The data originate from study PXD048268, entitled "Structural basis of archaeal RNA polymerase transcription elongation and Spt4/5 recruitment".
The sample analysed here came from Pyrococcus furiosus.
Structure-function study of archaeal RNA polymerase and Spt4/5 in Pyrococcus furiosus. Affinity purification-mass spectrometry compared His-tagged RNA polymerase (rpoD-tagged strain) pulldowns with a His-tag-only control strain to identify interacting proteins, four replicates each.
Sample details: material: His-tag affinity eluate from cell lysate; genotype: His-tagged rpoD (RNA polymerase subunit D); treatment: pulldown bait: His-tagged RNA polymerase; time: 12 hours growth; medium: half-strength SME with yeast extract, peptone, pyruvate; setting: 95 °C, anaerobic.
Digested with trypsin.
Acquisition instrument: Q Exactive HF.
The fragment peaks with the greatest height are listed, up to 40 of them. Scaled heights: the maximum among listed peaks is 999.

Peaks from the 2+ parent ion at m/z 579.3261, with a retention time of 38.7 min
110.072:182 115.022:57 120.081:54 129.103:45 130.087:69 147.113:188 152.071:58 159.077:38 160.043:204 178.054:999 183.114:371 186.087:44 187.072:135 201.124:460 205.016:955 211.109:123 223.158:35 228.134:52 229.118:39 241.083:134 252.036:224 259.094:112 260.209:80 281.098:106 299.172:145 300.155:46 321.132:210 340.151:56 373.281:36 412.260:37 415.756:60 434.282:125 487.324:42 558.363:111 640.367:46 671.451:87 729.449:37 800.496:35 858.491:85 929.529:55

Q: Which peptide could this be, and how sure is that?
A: EVEELANLIK
How sure: 99%
Other possibilities: nothing close

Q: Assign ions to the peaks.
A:
ion	m/z
y1-H2O	129.10
y1-NH3	130.09
y1	147.11
a2	201.12
b2-H2O	211.11
b2	229.12
int LAN	299.17
b3-H2O	340.15
y3	373.28
y4	487.32
y5	558.36
y6	671.45
y7	800.50
y8	929.53

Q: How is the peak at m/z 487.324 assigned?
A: The signal at m/z 487.324 corresponds to y4, namely the last 4 residues (NLIK), charge 1+.

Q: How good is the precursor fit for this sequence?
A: Computed m/z 579.3243, giving +3.2 ppm error.

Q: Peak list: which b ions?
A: b2.